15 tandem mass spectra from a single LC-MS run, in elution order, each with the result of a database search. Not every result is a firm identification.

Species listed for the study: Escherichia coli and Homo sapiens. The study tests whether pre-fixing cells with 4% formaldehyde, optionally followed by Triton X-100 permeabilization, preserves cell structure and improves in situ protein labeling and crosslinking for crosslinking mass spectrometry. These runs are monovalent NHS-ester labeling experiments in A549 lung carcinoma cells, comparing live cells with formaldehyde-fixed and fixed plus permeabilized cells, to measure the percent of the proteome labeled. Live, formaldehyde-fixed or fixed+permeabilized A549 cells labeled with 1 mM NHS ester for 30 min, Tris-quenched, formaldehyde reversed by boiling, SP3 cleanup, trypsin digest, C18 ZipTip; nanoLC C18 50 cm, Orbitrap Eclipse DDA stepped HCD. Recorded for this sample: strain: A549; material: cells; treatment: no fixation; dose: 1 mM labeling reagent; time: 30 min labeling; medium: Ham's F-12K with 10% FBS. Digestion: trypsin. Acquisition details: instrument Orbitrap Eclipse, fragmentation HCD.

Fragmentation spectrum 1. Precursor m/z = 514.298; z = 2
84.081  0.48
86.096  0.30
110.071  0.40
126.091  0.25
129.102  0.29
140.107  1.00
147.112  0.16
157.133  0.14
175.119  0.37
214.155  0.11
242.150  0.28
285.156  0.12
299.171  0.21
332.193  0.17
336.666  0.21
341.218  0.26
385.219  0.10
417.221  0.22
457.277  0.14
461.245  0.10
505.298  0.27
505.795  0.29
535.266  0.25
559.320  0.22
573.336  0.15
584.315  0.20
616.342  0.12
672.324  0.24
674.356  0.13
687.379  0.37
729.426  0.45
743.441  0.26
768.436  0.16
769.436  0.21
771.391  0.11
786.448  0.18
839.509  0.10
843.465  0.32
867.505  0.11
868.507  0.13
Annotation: 175.119 (y1); 687.379 (y5); 843.465 (y7); 242.150 (b2); 505.298 (prec-18^2); 341.218 (b3); 786.448 (y6); 768.436 (y6-18); 157.133 (a1); 616.342 (y4); 214.155 (a2)
Peptide call: K[Propionyl]GVAEQK[Propionyl]R
Chance of being right: 85%
Alternative assignments: [Propionyl]-KGVAEQK[Propionyl]R [5%]

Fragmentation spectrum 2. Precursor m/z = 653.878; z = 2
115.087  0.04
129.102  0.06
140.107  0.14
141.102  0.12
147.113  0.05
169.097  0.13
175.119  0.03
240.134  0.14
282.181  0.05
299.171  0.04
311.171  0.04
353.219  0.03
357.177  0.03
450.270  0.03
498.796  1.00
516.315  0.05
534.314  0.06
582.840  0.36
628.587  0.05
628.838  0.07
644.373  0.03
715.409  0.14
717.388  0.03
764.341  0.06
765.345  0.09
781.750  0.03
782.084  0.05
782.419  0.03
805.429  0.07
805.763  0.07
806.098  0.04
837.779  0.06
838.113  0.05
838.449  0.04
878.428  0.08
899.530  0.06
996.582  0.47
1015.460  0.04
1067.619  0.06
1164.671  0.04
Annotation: 498.796 (y8^2); 996.582 (y8); 582.840 (y10^2); 240.134 (b3); 715.409 (y6); 169.097 (AP internal); 141.102 (AP-28 internal); 129.102 (y1-18); 1067.619 (y9); 534.314 (y9^2); 899.530 (y7); 282.181 (PK[Propionyl] internal); 147.113 (y1); 516.315 (y4); 1164.671 (y10); 311.171 (b4); 115.087 (a2); 353.219 (APK[Propionyl] internal); 450.270 (y7^2); 644.373 (y5)
Peptide call: AAPAPK[Propionyl]AQK[Propionyl]GQK
Chance of being right: 90%
Alternative assignments: none

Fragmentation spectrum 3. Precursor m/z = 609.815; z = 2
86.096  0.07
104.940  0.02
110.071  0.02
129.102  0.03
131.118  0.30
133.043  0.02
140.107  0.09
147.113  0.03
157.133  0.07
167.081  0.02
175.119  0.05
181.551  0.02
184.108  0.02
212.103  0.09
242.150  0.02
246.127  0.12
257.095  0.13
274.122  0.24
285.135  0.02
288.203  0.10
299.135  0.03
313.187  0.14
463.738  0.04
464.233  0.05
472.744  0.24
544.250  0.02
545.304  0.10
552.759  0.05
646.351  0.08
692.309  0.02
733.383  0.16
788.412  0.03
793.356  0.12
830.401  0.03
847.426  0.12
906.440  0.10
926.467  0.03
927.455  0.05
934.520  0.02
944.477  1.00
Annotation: 313.187 (b3); 793.356 (y7); 906.440 (y8); 86.096 (immonium L/I); 129.102 (y1-18); 147.113 (y1); 692.309 (y6)
Peptide call: AGK[Propionyl]ITDEEATK
Chance of being right: 40%
Alternative assignments: another sequence or form [60%]

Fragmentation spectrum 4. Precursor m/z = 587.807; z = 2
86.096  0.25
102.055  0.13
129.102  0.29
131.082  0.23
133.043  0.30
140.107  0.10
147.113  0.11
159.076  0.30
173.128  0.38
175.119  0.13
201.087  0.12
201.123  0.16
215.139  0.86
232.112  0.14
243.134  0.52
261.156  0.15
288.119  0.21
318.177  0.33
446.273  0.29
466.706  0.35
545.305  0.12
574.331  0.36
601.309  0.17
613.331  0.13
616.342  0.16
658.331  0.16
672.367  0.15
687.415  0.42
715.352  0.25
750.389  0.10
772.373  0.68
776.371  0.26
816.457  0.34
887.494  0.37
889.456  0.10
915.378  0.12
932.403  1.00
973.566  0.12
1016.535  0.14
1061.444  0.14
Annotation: 687.415 (y5); 887.494 (y7); 574.331 (y4); 816.457 (y6); 159.076 (b2); 446.273 (y3); 86.096 (immonium L/I); 131.082 (a2); 288.119 (b3); 1016.535 (y8); 102.055 (immonium E); 175.119 (y1)
Peptide call: SAEAELQSK[Propionyl]R
Chance of being right: 90%
Alternative assignments: none

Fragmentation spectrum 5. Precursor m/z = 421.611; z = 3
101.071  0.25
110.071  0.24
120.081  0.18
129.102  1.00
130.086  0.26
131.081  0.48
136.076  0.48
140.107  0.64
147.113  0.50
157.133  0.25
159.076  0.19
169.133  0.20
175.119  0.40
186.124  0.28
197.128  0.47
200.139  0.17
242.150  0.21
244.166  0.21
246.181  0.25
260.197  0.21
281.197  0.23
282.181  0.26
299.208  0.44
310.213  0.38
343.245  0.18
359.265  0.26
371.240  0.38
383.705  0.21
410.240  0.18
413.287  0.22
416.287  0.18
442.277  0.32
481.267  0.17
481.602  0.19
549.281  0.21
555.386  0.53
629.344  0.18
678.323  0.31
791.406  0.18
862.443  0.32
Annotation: 129.102 (y1-18); 555.386 (y5); 147.113 (y1); 299.208 (b3); 310.213 (PVI internal); 186.124 (b2); 359.265 (y3); 130.086 (y1-17); 282.181 (b3-17); 246.181 (y2); 101.071 (immonium Q); 281.197 (b3-18); 410.240 (PK[Propionyl]Q internal)
Peptide call: GKLPK[Propionyl]QPVIVK
Chance of being right: 90%
Alternative assignments: none

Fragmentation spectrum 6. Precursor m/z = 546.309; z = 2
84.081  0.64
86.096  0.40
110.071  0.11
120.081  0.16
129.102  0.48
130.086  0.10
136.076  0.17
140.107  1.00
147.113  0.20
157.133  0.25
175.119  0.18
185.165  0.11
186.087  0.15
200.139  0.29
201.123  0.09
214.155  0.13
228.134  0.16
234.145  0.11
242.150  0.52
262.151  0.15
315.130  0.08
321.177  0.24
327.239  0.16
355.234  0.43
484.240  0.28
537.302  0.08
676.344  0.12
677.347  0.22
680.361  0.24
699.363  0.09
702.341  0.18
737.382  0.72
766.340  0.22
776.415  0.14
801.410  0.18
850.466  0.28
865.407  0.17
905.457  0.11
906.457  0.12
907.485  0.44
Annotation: 737.382 (y7); 84.081 (immonium K-17); 242.150 (b2); 129.102 (y1-18); 907.485 (y9); 355.234 (b3); 86.096 (immonium L/I); 850.466 (y8); 484.240 (y4); 157.133 (a1); 321.177 (y3); 680.361 (y6); 147.113 (y1); 136.076 (immonium Y); 327.239 (a3); 228.134 (GIG internal); 214.155 (a2); 234.145 (y2); 130.086 (y1-17); 537.302 (prec-18^2)
Peptide call: K[Propionyl]GIGPVYSSK
Chance of being right: 90%
Alternative assignments: none

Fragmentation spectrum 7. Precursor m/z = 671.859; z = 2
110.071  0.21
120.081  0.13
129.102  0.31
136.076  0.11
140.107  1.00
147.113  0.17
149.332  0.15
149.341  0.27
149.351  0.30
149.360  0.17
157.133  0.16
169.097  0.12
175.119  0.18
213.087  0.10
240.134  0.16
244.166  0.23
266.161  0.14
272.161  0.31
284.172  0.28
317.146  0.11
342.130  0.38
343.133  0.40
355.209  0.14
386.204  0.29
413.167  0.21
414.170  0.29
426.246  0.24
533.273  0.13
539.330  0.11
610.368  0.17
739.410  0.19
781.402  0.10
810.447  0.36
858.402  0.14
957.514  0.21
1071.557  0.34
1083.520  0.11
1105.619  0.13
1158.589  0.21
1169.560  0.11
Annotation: 810.447 (y8); 1071.557 (y10); 272.161 (b2); 129.102 (y1-18); 386.204 (b3); 284.172 (y2); 426.246 (y4); 244.166 (a2); 1158.589 (y11); 957.514 (y9); 110.071 (immonium H); 739.410 (y7); 147.113 (y1); 610.368 (y6); 157.133 (a1); 355.209 (y3); 266.161 (y2-18); 533.273 (b4); 120.081 (immonium F); 539.330 (y5)
Peptide call: K[Propionyl]SNFAEALAAHK
Chance of being right: 85%
Alternative assignments: another sequence or form [15%]

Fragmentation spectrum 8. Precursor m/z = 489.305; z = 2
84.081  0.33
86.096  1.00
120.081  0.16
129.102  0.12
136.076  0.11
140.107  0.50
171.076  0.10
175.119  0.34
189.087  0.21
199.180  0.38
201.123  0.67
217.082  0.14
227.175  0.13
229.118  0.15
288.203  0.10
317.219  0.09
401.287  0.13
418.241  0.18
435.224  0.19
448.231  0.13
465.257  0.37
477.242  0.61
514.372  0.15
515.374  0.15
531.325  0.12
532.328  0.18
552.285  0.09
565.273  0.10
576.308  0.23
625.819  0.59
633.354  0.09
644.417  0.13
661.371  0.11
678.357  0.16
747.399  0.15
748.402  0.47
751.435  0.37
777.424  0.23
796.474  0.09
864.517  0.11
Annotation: 86.096 (immonium L/I); 199.180 (a2); 751.435 (y6); 84.081 (immonium K-17); 435.224 (SYK[Propionyl] internal); 227.175 (b2); 129.102 (y1-18); 864.517 (y7); 136.076 (immonium Y); 317.219 (y3)
Peptide call: ILSYK[Propionyl]IGK
Chance of being right: 40%
Alternative assignments: another sequence or form [60%]

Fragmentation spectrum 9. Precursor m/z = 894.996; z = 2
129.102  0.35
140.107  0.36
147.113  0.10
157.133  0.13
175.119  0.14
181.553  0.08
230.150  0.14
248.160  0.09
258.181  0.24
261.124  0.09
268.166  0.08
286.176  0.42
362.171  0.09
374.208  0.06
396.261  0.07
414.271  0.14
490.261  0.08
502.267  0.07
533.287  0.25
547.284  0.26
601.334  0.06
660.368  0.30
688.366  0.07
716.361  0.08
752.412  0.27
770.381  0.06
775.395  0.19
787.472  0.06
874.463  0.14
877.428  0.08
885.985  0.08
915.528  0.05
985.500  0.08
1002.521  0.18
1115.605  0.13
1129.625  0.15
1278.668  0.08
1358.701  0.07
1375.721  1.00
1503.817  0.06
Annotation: 1375.721 (y13); 286.176 (b2); 129.102 (y1-18); 660.368 (y7); 752.412 (y14^2); 547.284 (y6); 258.181 (a2); 775.395 (y8); 1002.521 (y10); 1129.625 (b9); 230.150 (y2-18); 414.271 (b3); 874.463 (y9); 1115.605 (y11); 157.133 (a1); 147.113 (y1); 261.124 (PY internal); 248.160 (y2); 1278.668 (y12); 490.261 (y5); 716.361 (PYIQVD internal); 985.500 (y10-17); 268.166 (b2-18); 885.985 (prec-18^2); 502.267 (PYIQ internal); 1358.701 (y13-17); 688.366 (y13^2); 396.261 (b3-18); 1503.817 (y14); 601.334 (PYIQV internal); 787.472 (b6); 374.208 (PYI internal); 915.528 (b7)
Peptide call: K[Propionyl]TKPYIQVDIGGGQTK
Chance of being right: 80%
Alternative assignments: [Propionyl]-KTKPYIQVDIGGGQTK [10%]

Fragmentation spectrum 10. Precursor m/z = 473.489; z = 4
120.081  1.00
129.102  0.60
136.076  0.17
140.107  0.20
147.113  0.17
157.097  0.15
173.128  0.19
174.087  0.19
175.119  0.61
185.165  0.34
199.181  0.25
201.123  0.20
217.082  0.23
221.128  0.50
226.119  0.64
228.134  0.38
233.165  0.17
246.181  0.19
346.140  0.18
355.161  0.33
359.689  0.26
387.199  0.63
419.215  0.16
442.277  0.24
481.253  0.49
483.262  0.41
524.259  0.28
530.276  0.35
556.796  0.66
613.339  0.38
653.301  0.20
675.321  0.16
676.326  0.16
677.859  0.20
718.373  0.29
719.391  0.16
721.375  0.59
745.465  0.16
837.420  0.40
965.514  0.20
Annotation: 120.081 (immonium F); 556.796 (y8^2); 387.199 (y3); 175.119 (y1); 721.375 (y11^2); 481.253 (y11^3); 483.262 (y7^2); 837.420 (y6); 613.339 (y9^2); 530.276 (y12^3); 524.259 (y4); 217.082 (SE internal); 677.859 (y10^2); 965.514 (y7); 653.301 (y5); 174.087 (a2); 419.215 (y6^2)
Peptide call: NSTFSEIFKK[Propionyl]EHPDR
Chance of being right: 90%
Alternative assignments: none

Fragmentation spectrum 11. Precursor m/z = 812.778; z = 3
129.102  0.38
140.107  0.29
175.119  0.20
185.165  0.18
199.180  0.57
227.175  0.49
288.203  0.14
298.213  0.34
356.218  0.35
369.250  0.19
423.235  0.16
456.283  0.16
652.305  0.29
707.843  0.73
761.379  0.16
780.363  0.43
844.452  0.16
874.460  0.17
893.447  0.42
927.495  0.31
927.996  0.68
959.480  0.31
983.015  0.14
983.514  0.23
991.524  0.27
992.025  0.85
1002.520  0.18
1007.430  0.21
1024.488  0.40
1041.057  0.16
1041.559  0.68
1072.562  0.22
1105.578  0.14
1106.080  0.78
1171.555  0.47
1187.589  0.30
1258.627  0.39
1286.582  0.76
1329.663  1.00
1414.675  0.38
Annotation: 199.180 (a2); 227.175 (b2); 356.218 (b3); 927.495 (y16^2); 991.524 (y17^2); 983.514 (y17-17^2 M+1); 175.119 (y1); 1002.520 (y8); 874.460 (y7); 761.379 (y6); 1041.057 (y18^2); 983.015 (y17-17^2); 1105.578 (y19^2); 288.203 (y2)
Peptide call: LLEVQGSRPGK[Propionyl]NVQLTENEIR
Chance of being right: 35%
Alternative assignments: another sequence or form [65%]

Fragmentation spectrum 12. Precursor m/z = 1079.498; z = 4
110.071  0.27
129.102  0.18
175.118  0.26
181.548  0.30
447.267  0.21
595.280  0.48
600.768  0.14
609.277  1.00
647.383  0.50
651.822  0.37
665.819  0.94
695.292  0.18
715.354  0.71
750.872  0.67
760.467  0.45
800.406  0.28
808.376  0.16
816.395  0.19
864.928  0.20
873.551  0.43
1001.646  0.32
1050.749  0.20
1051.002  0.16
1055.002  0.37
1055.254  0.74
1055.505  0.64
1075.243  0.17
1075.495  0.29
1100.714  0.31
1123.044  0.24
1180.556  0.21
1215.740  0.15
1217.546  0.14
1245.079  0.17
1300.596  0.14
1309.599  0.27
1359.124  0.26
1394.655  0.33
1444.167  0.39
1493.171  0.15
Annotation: 609.277 (b12^2); 665.819 (b13^2); 1055.254 (prec-98^4 M+1); 715.354 (b14^2); 750.872 (b15^2); 1055.505 (prec-98^4 M+2); 647.383 (y6); 760.467 (y7); 873.551 (y8); 1055.002 (prec-98^4); 1394.655 (y25-98^2); 1001.646 (y9); 1100.714 (y10); 1075.495 (prec-17^4 M+1); 800.406 (b16^2); 110.071 (immonium H); 1309.599 (y23-98^2); 175.118 (y1); 1359.124 (y24-98^2); 1123.044 (y20-98^2); 447.267 (y4); 1180.556 (y21-98^2); 864.928 (b17^2); 695.292 (b7); 1245.079 (y22-98^2); 1075.243 (prec-17^4); 808.376 (b8); 1493.171 (y26^2); 1215.740 (y11); 1217.546 (b12); 600.768 (b12-17^2)
Peptide call: C[Carbamidomethyl]GSGPVHISGQHLVAVEEDAES[Phospho]EDEEEEDVKLLSISGKR
Chance of being right: 80%
Alternative assignments: another sequence or form [20%]

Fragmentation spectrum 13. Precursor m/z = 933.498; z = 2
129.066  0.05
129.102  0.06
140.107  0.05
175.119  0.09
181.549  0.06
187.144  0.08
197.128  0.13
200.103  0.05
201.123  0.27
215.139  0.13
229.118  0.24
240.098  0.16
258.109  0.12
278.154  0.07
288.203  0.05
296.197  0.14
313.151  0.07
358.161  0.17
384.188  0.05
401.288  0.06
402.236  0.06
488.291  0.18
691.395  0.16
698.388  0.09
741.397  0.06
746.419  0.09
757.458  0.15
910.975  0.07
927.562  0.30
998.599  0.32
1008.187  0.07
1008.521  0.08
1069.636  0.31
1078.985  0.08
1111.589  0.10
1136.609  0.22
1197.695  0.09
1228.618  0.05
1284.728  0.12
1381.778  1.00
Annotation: 1136.609 (y9); 197.128 (b2-18); 215.139 (b2); 698.388 (y5); 187.144 (a2); 129.102 (y1-18)
Peptide call: ITLEC[Carbamidomethyl]LPQNVGFYK[Propionyl]K
Chance of being right: 30%
Alternative assignments: ITLEC[Carbamidomethyl]LPQNVGFYKK[Propionyl] [10%]; another sequence or form [60%]

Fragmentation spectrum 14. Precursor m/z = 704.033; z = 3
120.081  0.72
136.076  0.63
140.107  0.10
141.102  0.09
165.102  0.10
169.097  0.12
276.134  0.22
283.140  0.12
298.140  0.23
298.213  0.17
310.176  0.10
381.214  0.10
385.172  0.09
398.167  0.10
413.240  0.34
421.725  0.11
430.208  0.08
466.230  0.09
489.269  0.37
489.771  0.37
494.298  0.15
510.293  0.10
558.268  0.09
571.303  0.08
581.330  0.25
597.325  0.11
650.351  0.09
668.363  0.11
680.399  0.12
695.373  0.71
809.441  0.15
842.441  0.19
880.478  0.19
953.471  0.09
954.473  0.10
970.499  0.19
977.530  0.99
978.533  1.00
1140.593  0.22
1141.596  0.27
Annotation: 978.533 (y9 M+1); 977.530 (y9); 120.081 (immonium F); 695.373 (b6); 136.076 (immonium Y); 489.771 (y9^2 M+1); 489.269 (y9^2); 413.240 (b3); 1141.596 (y10 M+1); 581.330 (b5); 298.140 (PAE internal); 1140.593 (y10); 276.134 (FQ internal); 880.478 (y8); 970.499 (b8); 842.441 (b7); 298.213 (b2); 809.441 (y7); 494.298 (y4); 283.140 (PAN internal); 169.097 (PA internal); 680.399 (y6); 597.325 (PAESVL internal); 421.725 (b7^2); 398.167 (DPAN internal); 954.473 (b8-17 M+1); 310.176 (y2); 381.214 (y3); 510.293 (b4); 953.471 (b8-17); 385.172 (PAES internal); 558.268 (PANFQ internal); 141.102 (PA-28 internal); 430.208 (PANF internal)
Peptide call: LK[Propionyl]DPANFQYPAESVLAYK
Chance of being right: 65%
Alternative assignments: another sequence or form [35%]

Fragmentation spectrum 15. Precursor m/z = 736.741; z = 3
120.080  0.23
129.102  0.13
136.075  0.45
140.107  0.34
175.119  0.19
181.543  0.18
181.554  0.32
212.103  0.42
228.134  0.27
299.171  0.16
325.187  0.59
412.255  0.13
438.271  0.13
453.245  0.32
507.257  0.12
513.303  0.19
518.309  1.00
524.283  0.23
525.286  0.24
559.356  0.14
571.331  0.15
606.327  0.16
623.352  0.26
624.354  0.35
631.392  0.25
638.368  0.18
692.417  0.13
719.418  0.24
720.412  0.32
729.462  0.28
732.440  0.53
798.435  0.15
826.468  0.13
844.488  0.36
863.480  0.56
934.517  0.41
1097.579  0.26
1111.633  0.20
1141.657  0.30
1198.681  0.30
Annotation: 518.309 (y4); 863.480 (y7); 732.440 (y6); 136.075 (immonium Y); 934.517 (y8); 1097.579 (y9); 631.392 (y5); 120.080 (immonium F); 1111.633 (b10); 175.119 (y1); 513.303 (b5); 826.468 (b7)
Peptide call: DKGLVEK[Propionyl]LTAYAMTIPFVR
Chance of being right: 90%
Alternative assignments: none